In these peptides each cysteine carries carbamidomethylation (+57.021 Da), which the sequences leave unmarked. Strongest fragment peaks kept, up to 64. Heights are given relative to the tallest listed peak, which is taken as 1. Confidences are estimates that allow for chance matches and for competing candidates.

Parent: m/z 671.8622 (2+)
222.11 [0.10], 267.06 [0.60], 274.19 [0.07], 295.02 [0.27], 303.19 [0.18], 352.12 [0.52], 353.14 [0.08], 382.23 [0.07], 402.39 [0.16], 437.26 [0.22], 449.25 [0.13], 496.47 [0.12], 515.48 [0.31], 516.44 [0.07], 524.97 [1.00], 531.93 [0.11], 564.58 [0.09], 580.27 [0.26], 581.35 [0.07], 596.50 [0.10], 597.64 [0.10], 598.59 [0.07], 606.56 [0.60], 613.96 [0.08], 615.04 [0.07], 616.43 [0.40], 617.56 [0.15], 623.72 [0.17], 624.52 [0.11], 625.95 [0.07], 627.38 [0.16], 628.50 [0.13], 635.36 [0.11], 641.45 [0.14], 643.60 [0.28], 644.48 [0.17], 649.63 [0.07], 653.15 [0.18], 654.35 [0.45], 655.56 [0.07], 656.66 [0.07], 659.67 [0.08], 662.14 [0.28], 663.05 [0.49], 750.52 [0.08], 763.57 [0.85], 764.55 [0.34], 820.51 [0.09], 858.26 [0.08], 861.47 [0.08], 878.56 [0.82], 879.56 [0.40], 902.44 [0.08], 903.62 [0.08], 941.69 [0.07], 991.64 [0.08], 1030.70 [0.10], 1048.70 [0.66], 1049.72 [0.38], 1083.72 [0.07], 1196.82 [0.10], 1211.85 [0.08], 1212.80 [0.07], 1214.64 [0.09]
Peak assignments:
303.19 → y2 +RK
402.39 → y3 +V
515.48 → y4 +L
616.43 → y5 +T
763.57 → y6 +F
382.23 → y6++
878.56 → y7 +D
991.64 → y8 +L
496.47 → y8++
1048.70 → y9 +G
524.97 → y9++
1211.85 → y10 +Y
606.56 → y10++
295.02 → b2 +MY
352.12 → b3 +G
580.27 → b5 +LD
941.69 → b8 +FTL
1196.82 → b10 +VR
861.47 → y7-NH3
1030.70 → y9-H2O
267.06 → a2
437.26 → a4
663.05 → parent-H2O++
353.14 → b3 iso1
516.44 → y4 iso1
581.35 → b5 iso1
617.56 → y5 iso1
764.55 → y6 iso1
879.56 → y7 iso1
1049.72 → y9 iso1
1212.80 → y10 iso1
Likeliest peptide: MYGLDFTLVRK
ID confidence: high, 99%
Other possibilities: none
PTMs: none
Molecular formula: C62H99N15O16S
Monoisotopic mass: 1341.7115 Da
Precursor error: -1.2 ppm
Intensity explained: 70%
Bonds covered: 10 of 10
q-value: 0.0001
Protein: Uncharacterized protein (Tb09.211.2430, Q38DR3)
Residues: 290-300
Taxon: Trypanosoma brucei
Neutral mass: 1341.710 Da
Residues whose order the peaks leave open: none

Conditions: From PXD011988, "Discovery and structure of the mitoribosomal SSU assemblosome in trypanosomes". Sampled organism(s): Trypanosoma brucei brucei TREU927. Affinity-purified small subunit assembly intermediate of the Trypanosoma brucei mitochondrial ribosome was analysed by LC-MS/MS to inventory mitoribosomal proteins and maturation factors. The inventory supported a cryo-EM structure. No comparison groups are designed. Experimental condition: strain: TREU927; material: affinity-purified mitoribosomal small subunit assembly intermediate. enzyme=trypsin. What were the spectra measured on? LTQ Orbitrap Elite. Expect fragment mass errors of up to 0.5 m/z.